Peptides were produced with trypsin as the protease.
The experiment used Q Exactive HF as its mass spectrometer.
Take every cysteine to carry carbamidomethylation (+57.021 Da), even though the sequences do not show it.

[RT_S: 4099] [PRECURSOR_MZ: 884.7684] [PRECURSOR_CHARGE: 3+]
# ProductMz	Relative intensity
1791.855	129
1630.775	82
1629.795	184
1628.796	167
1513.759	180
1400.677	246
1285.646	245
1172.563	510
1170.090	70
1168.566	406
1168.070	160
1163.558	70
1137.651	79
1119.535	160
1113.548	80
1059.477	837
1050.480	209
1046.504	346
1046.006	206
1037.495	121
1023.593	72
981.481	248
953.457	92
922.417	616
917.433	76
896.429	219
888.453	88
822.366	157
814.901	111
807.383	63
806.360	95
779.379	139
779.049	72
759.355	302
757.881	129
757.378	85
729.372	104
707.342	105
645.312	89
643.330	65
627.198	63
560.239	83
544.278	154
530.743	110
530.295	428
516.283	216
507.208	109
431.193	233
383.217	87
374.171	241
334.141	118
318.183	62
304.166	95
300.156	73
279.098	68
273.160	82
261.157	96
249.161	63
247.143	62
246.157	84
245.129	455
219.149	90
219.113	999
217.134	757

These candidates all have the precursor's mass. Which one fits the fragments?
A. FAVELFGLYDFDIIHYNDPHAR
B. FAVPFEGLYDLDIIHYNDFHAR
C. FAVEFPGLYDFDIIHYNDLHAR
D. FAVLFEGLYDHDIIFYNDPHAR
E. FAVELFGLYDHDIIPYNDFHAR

B, sequence FAVPFEGLYDLDIIHYNDFHAR.

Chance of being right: 0.99
Peak assignments:
y2: 246.157
y3: 383.217
y5: 645.312
y6: 759.355
y7: 922.417
y8: 1059.477
y9: 1172.563
y10: 1285.646
y10²⁺: 643.330
y11: 1400.677
y12: 1513.759
y12²⁺: 757.378
y13: 1628.796
y13²⁺: 814.901
y14: 1791.855
y14²⁺: 896.429
y16²⁺: 981.481
y17²⁺: 1046.006
y18²⁺: 1119.535
y19²⁺: 1168.070
y19³⁺: 779.049
b2: 219.113
b3: 318.183
y17-NH3²⁺: 1037.495
int(PF-CO): 217.134
int(PF): 245.129
int(YD): 279.098
int(EGL): 300.156
int(FEG): 334.141
int(PFE): 374.171
int(PFEG): 431.193
int(YDLD): 507.208
int(PFEGL): 544.278
int(PFEGLY): 707.342
y12²⁺ M+1: 757.881
y19³⁺ M+1: 779.379
y17²⁺ M+1: 1046.504
y19²⁺ M+1: 1168.566
y13 M+1: 1629.795